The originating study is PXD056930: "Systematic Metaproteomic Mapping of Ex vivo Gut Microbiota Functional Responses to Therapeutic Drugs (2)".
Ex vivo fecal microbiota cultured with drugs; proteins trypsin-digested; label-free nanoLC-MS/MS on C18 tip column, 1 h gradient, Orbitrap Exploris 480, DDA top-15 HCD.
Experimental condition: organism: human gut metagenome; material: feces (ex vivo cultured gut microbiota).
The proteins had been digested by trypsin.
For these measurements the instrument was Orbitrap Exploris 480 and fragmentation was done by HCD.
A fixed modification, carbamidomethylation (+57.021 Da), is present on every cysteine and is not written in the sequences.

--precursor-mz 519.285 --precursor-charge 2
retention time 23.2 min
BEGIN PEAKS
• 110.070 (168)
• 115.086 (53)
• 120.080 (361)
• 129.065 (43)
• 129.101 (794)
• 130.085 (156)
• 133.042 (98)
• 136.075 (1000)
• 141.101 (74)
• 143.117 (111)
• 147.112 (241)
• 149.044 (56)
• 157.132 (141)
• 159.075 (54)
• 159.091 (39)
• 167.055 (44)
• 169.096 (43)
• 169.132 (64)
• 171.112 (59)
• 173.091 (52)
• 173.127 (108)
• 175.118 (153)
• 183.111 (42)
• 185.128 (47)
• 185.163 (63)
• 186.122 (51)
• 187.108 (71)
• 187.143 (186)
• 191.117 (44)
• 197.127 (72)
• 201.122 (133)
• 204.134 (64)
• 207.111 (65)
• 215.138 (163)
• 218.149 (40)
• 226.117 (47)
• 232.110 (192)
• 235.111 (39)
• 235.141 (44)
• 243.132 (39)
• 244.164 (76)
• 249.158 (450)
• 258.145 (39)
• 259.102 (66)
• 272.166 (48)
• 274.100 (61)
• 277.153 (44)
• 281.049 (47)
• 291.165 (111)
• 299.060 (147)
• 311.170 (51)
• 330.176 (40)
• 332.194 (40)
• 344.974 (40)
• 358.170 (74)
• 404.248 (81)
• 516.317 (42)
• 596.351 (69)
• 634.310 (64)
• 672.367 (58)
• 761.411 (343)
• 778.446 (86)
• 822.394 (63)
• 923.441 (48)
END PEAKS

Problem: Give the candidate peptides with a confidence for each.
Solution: YISGNVLSGK
Match confidence: 90%
Not ruled out: KDGGYILSGK [10%]
More than one peptide fits the precursor and some of the fragments.

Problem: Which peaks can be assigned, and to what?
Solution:
  147.112 y1 +K
  204.134 y2 +G
  291.165 y3 +S
  404.248 y4 +L
  761.411 y8
  277.153 b2 +YI
  634.310 b6
  129.101 y1-H2O
  130.085 y1-NH3
  186.122 y2-H2O
  187.108 y2-NH3
  249.158 a2
  258.145 ISG internal
  259.102 SGN internal
  358.170 SGNV internal
  136.075 imm(Y)